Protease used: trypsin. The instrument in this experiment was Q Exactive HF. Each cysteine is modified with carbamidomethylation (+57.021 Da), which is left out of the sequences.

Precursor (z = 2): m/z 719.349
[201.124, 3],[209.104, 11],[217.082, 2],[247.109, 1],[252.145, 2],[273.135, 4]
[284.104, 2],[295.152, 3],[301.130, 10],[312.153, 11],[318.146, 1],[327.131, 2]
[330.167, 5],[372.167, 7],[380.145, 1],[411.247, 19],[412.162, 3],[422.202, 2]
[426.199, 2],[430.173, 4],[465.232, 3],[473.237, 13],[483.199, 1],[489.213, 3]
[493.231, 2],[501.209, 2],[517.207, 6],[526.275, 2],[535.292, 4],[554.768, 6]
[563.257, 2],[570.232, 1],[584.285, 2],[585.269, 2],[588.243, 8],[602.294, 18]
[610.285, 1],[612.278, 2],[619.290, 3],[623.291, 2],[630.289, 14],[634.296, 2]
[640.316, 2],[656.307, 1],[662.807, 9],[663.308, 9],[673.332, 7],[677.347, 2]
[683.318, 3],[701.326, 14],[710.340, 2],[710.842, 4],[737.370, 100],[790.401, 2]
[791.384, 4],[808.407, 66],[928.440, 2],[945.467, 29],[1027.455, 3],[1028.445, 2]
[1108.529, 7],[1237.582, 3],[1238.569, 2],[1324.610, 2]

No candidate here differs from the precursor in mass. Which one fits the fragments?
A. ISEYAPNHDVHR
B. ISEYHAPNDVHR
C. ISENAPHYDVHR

B, namely ISEYHAPNDVHR. b and y ions that find a matching peak: 14 for A, 19 for B and 11 for C.

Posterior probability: 0.99
Fragment ions: y3 = 411.247, y4 = 526.275, y5 = 640.316, y6 = 737.370, y7 = 808.407, y8 = 945.467, y8++ = 473.237, y9 = 1108.529, y9++ = 554.768, y10 = 1237.582, y10++ = 619.290, y11 = 1324.610, y11++ = 662.807, b2 = 201.124, b3 = 330.167, b4 = 493.231, b5 = 630.289, b6 = 701.326, b9 = 1027.455, y2-NH3 = 295.152, y5-NH3 = 623.291, y7-H2O = 790.401, y7-NH3 = 791.384, y8-NH3 = 928.440, y10-H2O++ = 610.285, b3-H2O = 312.153, b5-H2O = 612.278, b6-H2O = 683.318, a4 = 465.232, a5 = 602.294, a6 = 673.332, precursor-H2O++ = 710.340, int. HA = 209.104, int. SE = 217.082, int. YH-CO = 273.135, int. YH = 301.130, int. PND = 327.131, int. YHA = 372.167, int. SEY = 380.145, int. EYH-H2O = 412.162, int. PNDV = 426.199, int. EYH = 430.173, int. EYHA = 501.209, int. SEYH = 517.207, int. PNDVH = 563.257, y11++ 13C = 663.308, precursor-H2O++ 13C = 710.842